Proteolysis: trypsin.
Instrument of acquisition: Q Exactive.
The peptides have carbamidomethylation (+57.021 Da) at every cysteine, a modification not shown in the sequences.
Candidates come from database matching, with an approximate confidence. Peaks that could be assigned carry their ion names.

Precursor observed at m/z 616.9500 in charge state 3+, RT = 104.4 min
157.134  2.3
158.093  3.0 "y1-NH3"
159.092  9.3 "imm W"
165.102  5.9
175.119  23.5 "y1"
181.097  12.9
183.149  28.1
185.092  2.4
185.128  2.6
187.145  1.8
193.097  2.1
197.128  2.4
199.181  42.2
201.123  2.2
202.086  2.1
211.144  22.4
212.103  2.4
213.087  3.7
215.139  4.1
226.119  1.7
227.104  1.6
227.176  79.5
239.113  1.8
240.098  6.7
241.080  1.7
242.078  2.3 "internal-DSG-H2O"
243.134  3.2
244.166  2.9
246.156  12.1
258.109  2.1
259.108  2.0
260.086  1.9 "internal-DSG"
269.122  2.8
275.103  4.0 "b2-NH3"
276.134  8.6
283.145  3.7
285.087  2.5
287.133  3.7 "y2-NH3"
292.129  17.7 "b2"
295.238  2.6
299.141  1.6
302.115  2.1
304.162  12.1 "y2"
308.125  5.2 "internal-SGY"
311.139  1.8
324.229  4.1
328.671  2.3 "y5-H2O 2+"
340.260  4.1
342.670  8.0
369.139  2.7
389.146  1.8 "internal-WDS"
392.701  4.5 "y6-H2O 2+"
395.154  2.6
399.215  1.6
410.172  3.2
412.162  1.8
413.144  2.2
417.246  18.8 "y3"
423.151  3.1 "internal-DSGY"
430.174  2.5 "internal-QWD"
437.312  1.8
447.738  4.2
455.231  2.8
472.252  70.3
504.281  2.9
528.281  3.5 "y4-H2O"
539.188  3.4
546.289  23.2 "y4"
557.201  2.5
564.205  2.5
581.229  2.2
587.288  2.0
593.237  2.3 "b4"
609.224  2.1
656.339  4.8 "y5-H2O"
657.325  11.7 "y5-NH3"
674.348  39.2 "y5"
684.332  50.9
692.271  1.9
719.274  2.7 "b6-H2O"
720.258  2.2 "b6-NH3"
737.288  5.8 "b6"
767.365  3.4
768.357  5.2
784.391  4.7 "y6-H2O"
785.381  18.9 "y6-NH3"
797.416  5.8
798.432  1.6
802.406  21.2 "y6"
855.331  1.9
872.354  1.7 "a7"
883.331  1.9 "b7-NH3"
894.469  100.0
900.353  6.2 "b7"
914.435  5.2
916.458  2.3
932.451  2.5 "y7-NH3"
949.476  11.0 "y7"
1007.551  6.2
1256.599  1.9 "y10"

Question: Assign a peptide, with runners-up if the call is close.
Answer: YQWDSGYFQQEIER (prob. 99%)